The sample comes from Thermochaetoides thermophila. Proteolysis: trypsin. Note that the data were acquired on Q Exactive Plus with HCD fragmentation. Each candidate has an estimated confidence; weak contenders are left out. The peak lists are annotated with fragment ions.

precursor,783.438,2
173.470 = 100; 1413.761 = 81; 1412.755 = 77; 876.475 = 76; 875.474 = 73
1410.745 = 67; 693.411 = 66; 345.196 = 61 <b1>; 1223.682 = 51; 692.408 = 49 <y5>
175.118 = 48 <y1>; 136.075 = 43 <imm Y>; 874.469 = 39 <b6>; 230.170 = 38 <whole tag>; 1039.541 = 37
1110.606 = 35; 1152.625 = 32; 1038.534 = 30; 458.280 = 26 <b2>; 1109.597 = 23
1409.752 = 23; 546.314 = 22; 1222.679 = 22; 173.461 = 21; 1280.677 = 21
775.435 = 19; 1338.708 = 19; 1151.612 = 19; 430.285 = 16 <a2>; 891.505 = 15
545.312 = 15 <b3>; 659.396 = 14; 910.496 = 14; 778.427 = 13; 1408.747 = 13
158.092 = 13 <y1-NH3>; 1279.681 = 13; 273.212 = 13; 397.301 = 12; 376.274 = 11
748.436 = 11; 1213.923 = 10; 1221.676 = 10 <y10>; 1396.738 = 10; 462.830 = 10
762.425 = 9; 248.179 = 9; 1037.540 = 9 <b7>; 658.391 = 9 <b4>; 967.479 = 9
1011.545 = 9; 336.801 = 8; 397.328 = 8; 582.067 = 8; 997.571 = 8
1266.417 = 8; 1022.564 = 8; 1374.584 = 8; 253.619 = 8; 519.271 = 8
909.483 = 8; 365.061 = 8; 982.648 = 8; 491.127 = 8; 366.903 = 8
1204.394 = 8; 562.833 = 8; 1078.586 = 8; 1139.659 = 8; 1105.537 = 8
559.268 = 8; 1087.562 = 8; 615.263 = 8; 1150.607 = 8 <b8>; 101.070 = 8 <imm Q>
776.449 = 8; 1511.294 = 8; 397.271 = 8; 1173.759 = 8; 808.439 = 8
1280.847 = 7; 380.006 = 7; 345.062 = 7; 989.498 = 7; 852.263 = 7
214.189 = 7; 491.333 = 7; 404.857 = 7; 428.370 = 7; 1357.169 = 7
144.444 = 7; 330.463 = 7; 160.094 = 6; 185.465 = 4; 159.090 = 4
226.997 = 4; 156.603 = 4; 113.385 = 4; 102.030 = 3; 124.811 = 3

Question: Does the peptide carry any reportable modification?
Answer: Reportable modification: yes; a TMT 6/10/11-plex tag on the N-terminus.

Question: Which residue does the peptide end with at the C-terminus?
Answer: R, that is, arginine.

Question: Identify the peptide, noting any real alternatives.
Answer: {"(tmt)-DISLTDYIQIR": "99%"}

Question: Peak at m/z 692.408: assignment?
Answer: It is y5 at m/z 692.408: the last 5 residues (YIQIR), charge 1+.

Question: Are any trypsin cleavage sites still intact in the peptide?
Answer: There are none.